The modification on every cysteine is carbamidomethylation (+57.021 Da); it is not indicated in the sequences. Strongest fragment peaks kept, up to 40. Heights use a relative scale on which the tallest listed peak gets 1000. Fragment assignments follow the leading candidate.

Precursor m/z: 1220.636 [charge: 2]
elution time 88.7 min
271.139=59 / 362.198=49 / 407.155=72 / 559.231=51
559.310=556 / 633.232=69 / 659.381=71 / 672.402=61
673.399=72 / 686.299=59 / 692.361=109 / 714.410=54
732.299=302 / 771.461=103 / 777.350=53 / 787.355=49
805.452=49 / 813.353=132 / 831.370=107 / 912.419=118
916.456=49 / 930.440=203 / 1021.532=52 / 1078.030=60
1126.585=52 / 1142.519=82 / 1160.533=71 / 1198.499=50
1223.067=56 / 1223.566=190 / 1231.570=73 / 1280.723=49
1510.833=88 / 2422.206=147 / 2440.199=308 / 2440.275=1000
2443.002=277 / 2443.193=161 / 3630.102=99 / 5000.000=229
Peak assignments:
- 559.310: y5
- 672.402: y6 +I
- 771.461: y7 +V
- 1280.723: y12
- 1510.833: y14 +TE
- 805.452: y15 2+ +V
- 633.232: b5
- 732.299: b6 +V
- 831.370: b7 +V
- 930.440: b8 +V
- 1160.533: b10 +TE
- 1231.570: b11 +A
- 813.353: b7-H2O
- 912.419: b8-H2O
- 1142.519: b10-H2O
- 2440.275: parent
What it could be: {"EQSCQVVVTEAPIDIVIPLSDK": "fairly confident"}
Modified residues: only the fixed ones | Elemental formula: C106H178N26O37S | Theoretical neutral mass: 2439.2567 Da | Intensity explained: 56% | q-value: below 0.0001 | Residues whose order the peaks leave open: E1-Q5, T9-E10, P12-I15, P18-K22

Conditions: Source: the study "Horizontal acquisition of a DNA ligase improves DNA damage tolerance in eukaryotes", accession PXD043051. Biological source: Adineta vaga. Bdelloid rotifer Adineta vaga was exposed to X-ray radiation and its soluble proteome was compared with non-irradiated animals at several times after irradiation. The aim was to find proteins induced by ionizing radiation, such as a horizontally acquired DNA ligase. Soluble protein extraction by Dounce lysis, dialysis, FASP tryptic digestion, nanoUHPLC (C18 25 cm) on timsTOF Pro (Bruker) nanoLC-MS/MS. Experimental condition: material: whole animal soluble protein extract. The enzyme used for digestion was trypsin. What were the spectra measured on? timsTOF Pro.